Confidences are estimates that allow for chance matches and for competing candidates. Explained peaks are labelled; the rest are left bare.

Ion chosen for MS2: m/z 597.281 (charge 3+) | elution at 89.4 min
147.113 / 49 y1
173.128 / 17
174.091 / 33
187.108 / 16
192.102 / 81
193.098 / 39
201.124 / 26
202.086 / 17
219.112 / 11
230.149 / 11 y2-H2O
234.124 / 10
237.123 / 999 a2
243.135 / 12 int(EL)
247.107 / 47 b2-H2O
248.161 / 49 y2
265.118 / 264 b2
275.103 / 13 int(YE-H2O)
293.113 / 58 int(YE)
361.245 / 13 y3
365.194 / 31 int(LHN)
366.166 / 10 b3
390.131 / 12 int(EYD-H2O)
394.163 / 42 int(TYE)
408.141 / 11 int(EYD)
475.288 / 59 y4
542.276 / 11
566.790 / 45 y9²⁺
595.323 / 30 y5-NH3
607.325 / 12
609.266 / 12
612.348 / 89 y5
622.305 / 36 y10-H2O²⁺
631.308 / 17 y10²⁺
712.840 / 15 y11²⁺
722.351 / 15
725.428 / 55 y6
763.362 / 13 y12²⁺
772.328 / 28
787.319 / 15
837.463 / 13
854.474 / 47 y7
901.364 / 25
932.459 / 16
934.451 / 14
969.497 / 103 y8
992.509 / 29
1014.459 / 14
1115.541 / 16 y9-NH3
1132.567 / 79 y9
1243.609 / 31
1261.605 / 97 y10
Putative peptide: TYTYEYDELHNLTK
Certainty: 0.99
Modified residues: none
Formula: C81H116N18O28
Bonds covered: 12 of 13

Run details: Cleavage enzyme: trypsin. Acquired with HCD fragmentation.